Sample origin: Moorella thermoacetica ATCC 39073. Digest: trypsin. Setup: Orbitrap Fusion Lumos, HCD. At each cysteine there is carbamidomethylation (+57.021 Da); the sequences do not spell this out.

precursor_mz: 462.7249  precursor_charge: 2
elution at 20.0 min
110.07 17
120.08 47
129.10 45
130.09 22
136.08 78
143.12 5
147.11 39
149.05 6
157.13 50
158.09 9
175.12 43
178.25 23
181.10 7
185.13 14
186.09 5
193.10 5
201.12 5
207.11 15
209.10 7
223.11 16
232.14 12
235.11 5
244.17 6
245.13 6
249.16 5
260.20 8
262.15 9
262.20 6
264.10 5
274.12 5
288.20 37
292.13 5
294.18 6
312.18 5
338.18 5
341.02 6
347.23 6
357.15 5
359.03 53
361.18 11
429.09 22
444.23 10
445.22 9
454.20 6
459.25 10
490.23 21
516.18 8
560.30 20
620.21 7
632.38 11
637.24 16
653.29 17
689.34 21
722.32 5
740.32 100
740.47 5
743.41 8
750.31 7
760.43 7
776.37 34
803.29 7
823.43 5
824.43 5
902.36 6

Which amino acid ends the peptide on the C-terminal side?
R (arginine).

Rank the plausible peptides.
ALSYEEGR (prob. 0.99)

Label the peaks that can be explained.
y1 = 175.12, y2 = 232.14, y3 = 361.18, y4 = 490.23, y5 = 653.29, y6 = 740.32, b2 = 185.13, y1-NH3 = 158.09, y6-H2O = 722.32, a2 = 157.13, a3 = 244.17, prec-NH3++ = 454.20, Y immonium = 136.08

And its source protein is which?
Phosphoenolpyruvate-protein phosphotransferase (Moth_0016, Q2RMI3), residues 539 to 546 (other genes whose proteins hold it: 2).

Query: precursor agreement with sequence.
Referenced to the computed m/z of 462.7247, the error is +0.4 ppm.

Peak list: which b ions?
b2.

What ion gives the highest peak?
The m/z 740.32 peak is y6, meaning the last 6 residues (SYEEGR), charge 1+.